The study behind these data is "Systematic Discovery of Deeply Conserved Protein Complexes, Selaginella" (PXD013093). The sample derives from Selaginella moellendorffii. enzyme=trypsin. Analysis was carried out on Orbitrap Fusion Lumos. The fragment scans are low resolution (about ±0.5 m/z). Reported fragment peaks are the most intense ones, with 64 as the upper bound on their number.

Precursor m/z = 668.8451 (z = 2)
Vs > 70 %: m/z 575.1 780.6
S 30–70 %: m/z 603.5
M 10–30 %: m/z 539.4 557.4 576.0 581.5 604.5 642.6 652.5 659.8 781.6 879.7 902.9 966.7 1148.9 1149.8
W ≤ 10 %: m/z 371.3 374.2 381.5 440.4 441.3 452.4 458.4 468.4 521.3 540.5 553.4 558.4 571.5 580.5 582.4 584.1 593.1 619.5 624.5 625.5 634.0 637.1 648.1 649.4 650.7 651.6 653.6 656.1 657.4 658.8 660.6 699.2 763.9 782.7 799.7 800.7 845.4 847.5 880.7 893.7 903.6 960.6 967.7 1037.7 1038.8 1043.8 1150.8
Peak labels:
mz,ion
441.3,y3 +M[+15.9949]FK
780.6,y6 +LPE
879.7,y7 +V
966.7,y8 +S
1037.7,y9 +A
584.1,y10(2+) +E
458.4,b5
557.4,b6 +V
1043.8,b10
553.4,y4-17
649.4,y5-18
575.1,y10-18(2+)
539.4,b6-18
652.5,b7-18
642.6,a7
659.8,p-18(2+)
540.5,b6-18 M+1
558.4,b6 M+1
653.6,b7-18 M+1
781.6,y6 M+1
880.7,y7 M+1
967.7,y8 M+1
1038.8,y9 M+1
Best candidate: VAEASVLPEM[+15.9949]FK
Estimated confidence: firm
Mods: oxidation on M10
Chemical formula: C60H97N13O19S
Monoisotopic mass: 1335.6744 Da
Precursor error: +0.9 ppm
Order taken from the database: V1-A2, L7-E9, F11-K12